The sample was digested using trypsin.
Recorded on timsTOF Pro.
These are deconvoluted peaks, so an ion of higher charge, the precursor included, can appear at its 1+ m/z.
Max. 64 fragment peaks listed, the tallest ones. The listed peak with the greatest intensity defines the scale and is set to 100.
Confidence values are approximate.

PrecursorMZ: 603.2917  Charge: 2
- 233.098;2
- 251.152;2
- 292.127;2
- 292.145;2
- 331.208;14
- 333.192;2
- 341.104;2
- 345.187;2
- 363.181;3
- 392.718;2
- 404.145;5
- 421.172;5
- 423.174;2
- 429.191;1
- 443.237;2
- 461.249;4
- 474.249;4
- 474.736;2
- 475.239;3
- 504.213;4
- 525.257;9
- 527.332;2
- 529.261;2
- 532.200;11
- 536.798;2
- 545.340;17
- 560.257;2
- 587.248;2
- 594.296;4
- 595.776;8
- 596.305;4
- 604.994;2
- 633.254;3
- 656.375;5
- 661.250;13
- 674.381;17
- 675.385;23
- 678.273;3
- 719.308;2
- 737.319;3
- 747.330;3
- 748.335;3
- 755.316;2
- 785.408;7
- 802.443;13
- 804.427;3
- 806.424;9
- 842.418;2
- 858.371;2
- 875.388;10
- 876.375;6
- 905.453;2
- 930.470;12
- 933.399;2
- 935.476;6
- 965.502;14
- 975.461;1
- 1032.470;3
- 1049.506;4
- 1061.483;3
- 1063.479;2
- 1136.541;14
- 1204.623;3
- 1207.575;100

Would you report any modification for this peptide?
Yes, the following: cyclisation to pyroglutamate on the N-terminus.

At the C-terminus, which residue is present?
Lysine, i.e. K.

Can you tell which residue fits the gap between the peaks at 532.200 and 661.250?
The gap comes to 129.050. The residue that fits is glutamate (E), residue mass 129.043.

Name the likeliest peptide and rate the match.
[Gln->pyro-Glu]-QEYQEWVIK - good

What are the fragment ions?
mz,ion
392.72,y_6-H2O++
404.15,b_3
421.17,int(EYQ)
474.25,y_7-H2O++
474.74,y_7-NH3++
527.33,y_4-H2O
532.20,b_4
545.34,y_4
594.30,prec-H2O++
656.38,y_5-H2O
661.25,b_5
674.38,y_5
785.41,y_6-NH3
802.44,y_6
965.50,y_7

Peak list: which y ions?
y4, y5, y6 and y7.